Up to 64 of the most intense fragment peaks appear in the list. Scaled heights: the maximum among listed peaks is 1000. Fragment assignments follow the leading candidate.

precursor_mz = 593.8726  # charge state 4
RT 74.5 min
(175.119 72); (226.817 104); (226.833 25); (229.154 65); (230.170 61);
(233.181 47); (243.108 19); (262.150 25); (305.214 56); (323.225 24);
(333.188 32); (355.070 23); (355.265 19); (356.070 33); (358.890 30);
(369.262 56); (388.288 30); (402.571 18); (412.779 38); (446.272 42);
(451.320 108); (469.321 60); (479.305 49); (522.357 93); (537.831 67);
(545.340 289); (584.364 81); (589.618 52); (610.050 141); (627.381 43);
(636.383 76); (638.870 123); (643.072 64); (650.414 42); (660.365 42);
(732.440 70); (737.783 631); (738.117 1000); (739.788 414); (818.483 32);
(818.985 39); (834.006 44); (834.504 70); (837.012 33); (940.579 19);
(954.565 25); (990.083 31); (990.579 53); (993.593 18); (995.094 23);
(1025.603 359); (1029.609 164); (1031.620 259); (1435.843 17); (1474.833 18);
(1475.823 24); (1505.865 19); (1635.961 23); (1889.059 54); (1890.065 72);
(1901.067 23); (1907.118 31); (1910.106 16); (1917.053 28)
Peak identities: 175.119 (y1), 262.150 (y2), 305.214 (intact tag), 333.188 (y3), 369.262 (b1^2), 412.779 (b2^2), 446.272 (y4), 469.321 (b3^2), 537.831 (y7-H2O^2), 545.340 (y5), 584.364 (b5^2), 589.618 (precursor-NH3^4), 610.050 (b8^3), 643.072 (b9^3), 660.365 (y6), 818.483 (y12^2), 818.985 (y12^2 iso1), 1435.843 (y10), 1635.961 (y12)
Proposed sequence: (tmtpro)-K(tmtpro)SLTEIK(tmtpro)DVLASR (prob. 99%)
Calculated mass: 2371.4620 Da | Matched intensity: 21% | Bond coverage: 10 of 12 | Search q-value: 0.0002 | Precursor neutral mass: 2371.461 Da

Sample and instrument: Proteolysis was carried out with trypsin. The peptides were measured on Orbitrap Fusion Lumos.